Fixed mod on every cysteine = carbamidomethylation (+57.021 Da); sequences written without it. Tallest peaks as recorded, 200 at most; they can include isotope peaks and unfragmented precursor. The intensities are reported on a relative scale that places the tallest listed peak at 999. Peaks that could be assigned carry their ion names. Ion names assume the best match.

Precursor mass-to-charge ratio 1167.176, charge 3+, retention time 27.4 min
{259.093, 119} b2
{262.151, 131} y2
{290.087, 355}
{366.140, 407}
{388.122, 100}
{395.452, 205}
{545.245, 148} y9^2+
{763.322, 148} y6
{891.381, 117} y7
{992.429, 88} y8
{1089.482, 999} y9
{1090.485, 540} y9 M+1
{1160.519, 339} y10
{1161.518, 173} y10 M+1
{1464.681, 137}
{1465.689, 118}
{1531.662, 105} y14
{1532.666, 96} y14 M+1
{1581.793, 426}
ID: EELAANNLNGENAQQENEGGEQAPTQNEEESR, probability 90%
PTMs: none
Elemental formula: C137H215N45O63
Calculated mass: 3498.5003 Da
Explained intensity: 63%
Cleavages seen: 8 of 31
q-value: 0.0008
Residues the ladder does not order: L3-E18, G19-Q22, N27-E30, S31-R32

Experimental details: Sample: Homo sapiens. The protease here was trypsin. Precursors were fragmented using HCD; instrument: Q Exactive HF.